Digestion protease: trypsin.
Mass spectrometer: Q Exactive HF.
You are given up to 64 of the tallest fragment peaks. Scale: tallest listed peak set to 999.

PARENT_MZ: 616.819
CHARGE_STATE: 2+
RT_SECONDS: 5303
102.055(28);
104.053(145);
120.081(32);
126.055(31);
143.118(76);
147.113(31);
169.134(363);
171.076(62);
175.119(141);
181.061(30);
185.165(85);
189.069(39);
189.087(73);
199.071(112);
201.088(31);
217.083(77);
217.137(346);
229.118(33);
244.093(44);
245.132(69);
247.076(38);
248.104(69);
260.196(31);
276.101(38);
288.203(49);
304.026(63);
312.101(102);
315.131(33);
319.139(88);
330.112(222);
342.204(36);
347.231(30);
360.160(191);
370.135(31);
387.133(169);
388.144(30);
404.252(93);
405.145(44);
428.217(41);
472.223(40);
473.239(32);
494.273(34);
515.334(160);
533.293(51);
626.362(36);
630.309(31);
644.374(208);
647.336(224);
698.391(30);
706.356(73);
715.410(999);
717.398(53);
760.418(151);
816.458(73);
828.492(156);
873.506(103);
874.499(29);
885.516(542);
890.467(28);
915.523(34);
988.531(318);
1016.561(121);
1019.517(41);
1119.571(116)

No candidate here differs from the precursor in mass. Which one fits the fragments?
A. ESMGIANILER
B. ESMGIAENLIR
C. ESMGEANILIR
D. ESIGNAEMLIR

Candidate B, ESMGIAENLIR. Matching b and y ions: 8 for A, 10 for B, 7 for C and 4 for D.

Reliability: 99%
Identified fragments: y1 at 175.119, y2 at 288.203, y4 at 515.334, y5 at 644.374, y6 at 715.410, y7 at 828.492, y8 at 885.516, y9 at 1016.561, b2 at 217.083, b4 at 405.145, y5-H2O at 626.362, y6-NH3 at 698.391, b2-H2O at 199.071, b3-H2O at 330.112, b4-H2O at 387.133, a1 at 102.055, a2 at 189.087, internal-MG at 189.069, internal-AE at 201.088, internal-EN at 244.093, internal-SMG at 276.101, internal-AEN at 315.131, internal-IAEN at 428.217, immonium M at 104.053